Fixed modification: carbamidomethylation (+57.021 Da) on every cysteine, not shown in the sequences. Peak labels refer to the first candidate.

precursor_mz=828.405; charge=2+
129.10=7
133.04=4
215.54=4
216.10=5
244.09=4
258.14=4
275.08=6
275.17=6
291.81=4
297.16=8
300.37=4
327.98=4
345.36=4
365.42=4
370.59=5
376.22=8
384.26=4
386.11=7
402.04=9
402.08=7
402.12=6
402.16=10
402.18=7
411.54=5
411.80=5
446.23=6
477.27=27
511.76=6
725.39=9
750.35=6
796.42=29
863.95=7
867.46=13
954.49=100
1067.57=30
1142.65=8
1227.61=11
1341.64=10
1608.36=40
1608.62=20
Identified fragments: y2 = 275.17, y3 = 376.22, y4 = 477.27, y6 = 725.39, y7 = 796.42, y8 = 867.46, y9 = 954.49, y10 = 1067.57, y11 = 1227.61, y12 = 1341.64, y1-H2O = 129.10, y2-NH3 = 258.14, b3-H2O = 297.16, int. SQ = 216.10, int. NC = 275.08, immonium C(cam) = 133.04
First choice: VSQNCISAATFTTQK
Confidence: confident, 99%
Could also be: none in contention
Mods: only the fixed ones; Monoisotopic mass: 1654.7985 Da; Share of listed intensity explained: 60%; Bond coverage: 10 of 14; Protein: Ubiquitin carboxyl-terminal hydrolase (A0A3Q0KLB4); Location: 2-16; Organism: Schistosoma mansoni; Neutral mass: 1654.795 Da

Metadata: Origin (species): Schistosoma mansoni. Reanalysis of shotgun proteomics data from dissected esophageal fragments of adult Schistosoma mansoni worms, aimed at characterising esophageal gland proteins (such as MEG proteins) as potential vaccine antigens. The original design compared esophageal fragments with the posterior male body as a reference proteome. Conditions of this sample: material: esophageal fragment of adult worm; time: adult, 45 days after mouse infection. Peptides were produced with trypsin as the protease. MS/MS acquired on Q Exactive HF.